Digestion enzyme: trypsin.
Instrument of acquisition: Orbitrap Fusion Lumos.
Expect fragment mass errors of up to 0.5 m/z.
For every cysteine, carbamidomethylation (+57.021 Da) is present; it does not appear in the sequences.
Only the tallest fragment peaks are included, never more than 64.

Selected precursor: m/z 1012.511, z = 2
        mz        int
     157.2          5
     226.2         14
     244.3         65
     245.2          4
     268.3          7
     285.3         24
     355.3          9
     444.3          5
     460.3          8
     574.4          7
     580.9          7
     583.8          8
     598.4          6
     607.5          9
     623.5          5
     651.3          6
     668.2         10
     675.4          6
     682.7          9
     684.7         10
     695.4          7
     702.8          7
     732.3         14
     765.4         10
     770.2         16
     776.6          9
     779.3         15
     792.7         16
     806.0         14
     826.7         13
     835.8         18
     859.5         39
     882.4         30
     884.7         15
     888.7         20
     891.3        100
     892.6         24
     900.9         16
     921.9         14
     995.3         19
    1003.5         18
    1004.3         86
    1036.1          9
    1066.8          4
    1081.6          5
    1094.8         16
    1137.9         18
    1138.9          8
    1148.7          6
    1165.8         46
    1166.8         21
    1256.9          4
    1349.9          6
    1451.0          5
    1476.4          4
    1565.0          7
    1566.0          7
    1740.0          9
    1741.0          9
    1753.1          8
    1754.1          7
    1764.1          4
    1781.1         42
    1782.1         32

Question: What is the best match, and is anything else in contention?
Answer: RKPPTANNSQAPSTNSEPK, 0.99

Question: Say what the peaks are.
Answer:
y2 +PK 244.3
y4 +SE 460.3
y5 +N 574.4
y6 +T 675.4
y8 +PS 859.5
y17 1740.0
b2 +RK 285.3
b10 1094.8
b11 +A 1165.8
b13 +PS 1349.9
b14 +T 1451.0
b15 +N 1565.0
b16++ +S 826.7
b17 +E 1781.1
b17++ 891.3
y2-H2O 226.2
y3-H2O 355.3
b2-NH3 268.3
b11-NH3 1148.7
b17-NH3 1764.1
a6 623.5
a10 1066.8
precursor-H2O++ 1003.5
b11 isotope 1166.8
b15 isotope 1566.0
y17 isotope 1741.0
b17 isotope 1782.1

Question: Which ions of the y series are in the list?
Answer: y2, y4, y5, y6, y8 and y17.

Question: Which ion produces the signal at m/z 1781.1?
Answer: That peak, m/z 1781.1, is b17: the first 17 residues (RKPPTANNSQAPSTNSE), charge 1+.

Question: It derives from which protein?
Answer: Serine/threonine-protein kinase tousled-like 1 (TLK1, Q9UKI8), residues 349 to 367.